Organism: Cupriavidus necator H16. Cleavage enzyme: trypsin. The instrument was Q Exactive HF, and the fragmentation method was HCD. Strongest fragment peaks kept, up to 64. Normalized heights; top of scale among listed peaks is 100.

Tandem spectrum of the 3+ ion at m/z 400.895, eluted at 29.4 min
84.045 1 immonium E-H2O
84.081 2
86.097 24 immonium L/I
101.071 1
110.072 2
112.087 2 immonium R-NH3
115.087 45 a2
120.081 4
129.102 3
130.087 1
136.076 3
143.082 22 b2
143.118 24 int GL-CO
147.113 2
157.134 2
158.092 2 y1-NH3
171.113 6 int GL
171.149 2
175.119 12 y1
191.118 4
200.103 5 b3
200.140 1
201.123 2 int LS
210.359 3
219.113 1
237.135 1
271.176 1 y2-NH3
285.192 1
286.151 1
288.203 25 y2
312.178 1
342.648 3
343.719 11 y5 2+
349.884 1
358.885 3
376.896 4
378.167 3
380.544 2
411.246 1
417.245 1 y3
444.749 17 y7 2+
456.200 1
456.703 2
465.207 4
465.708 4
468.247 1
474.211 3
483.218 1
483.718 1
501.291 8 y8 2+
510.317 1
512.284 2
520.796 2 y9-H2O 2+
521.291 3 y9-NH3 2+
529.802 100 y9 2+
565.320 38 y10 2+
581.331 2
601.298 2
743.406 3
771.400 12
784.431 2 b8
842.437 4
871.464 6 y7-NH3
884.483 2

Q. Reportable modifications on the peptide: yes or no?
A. No, none to report.

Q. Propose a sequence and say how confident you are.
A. AAGLSDRIEIR 0.99

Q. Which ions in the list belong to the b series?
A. b2, b3 and b8.

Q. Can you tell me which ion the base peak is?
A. For m/z 529.802, the assignment is y9 2+: the last 9 residues (GLSDRIEIR), charge 2+.

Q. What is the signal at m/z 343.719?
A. m/z 343.719 is due to y5 2+, that is, the last 5 residues (RIEIR), charge 2+.